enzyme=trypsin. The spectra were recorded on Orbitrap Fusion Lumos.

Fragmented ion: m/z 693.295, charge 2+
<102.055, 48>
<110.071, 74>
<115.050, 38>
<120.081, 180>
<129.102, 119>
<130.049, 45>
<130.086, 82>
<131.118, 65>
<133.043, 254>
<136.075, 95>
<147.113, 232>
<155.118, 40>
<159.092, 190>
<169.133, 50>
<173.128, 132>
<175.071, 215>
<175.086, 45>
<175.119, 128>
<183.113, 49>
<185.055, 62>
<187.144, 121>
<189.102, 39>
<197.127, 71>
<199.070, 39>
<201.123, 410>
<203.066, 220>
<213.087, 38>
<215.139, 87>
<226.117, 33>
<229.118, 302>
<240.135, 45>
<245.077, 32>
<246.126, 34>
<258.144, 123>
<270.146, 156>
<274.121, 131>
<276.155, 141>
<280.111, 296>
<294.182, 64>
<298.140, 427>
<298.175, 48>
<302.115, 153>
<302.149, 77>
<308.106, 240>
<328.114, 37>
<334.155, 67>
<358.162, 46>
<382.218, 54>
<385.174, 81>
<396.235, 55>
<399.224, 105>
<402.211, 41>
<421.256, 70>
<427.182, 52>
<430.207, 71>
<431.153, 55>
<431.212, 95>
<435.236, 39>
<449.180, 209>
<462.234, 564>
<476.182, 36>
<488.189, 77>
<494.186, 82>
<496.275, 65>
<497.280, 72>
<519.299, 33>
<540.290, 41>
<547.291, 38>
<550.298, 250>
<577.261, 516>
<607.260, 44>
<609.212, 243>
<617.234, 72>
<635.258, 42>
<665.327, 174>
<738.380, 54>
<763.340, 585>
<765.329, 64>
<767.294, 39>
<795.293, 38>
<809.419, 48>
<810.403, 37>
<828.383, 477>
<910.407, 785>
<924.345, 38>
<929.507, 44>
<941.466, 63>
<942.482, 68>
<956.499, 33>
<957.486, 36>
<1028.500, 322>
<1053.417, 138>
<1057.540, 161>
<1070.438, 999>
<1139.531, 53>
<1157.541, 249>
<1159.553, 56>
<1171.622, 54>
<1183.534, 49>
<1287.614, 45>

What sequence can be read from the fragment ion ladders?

Taking the precursor at m/z 693.295 with its charge of 2+, we get a neutral mass of 1384.575 Da.

Beginning at water plus a proton (19.018), read the y ions from the C-terminus:
y1 147.113: +128.095 = K
y2 276.155: +129.042 = E
y3 462.234: +186.079 = W
y4 577.261: +115.027 = D
y5 763.340: +186.079 = W
y6 910.407: +147.067 = F
y7 1070.438: +160.031 = C(+57.02)
Difference between MH+ and the last y ion: 315.14 = a gap that this step does not resolve

For the b series, read from the N-terminus and start from a proton (1.007):
b2 203.066: +202.059 = a gap consistent with A + M, or D + S
b4 476.182: +273.116 = a gap consistent with C(+57.02) + L/I, or S + W
b(n) 924.345: +448.163 = a gap that this step does not resolve
Difference between MH+ less water and the last b ion: 443.23 = a gap that this step does not resolve

The complement of y 1070.438 lies 113.09 from b 203.066: L/I

Sequence with mass gaps: (202.059 Da)LC[+57.0215]FWDWEK. L = Leu or Ile.

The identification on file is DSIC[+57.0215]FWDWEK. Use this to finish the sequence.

Gap 202.059 -> DS (202.059)
Peptide mass: 1384.576 Da (calculated).

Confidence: 0.99
What each peak is: 147.11 [y1]; 276.16 [y2]; 462.23 [y3]; 577.26 [y4]; 763.34 [y5]; 910.41 [y6]; 1070.44 [y7]; 203.07 [b2]; 476.18 [b4]; 924.35 [b7]; 129.10 [y1-H2O]; 130.09 [y1-NH3]; 258.14 [y2-H2O]; 1053.42 [y7-NH3]; 185.06 [b2-H2O]; 298.14 [b3-H2O]; 175.07 [a2]; 173.13 [SI-CO internal]; 183.11 [SI-H2O internal]; 201.12 [SI internal]; 246.13 [IC[+57.0215]-CO internal]; 274.12 [IC[+57.0215] internal]; 280.11 [C[+57.0215]F-CO internal]; 302.12 [WD internal]; 308.11 [C[+57.0215]F internal]; 334.16 [FW internal]; 431.15 [DWE internal]; 449.18 [FWD internal]; 488.19 [WDW internal]; 494.19 [C[+57.0215]FW internal]; 609.21 [C[+57.0215]FWD internal]; 617.23 [WDWE internal]; 635.26 [FWDW internal]; 102.06 [E immonium]; 120.08 [F immonium]; 133.04 [C(cam) immonium]; 159.09 [W immonium]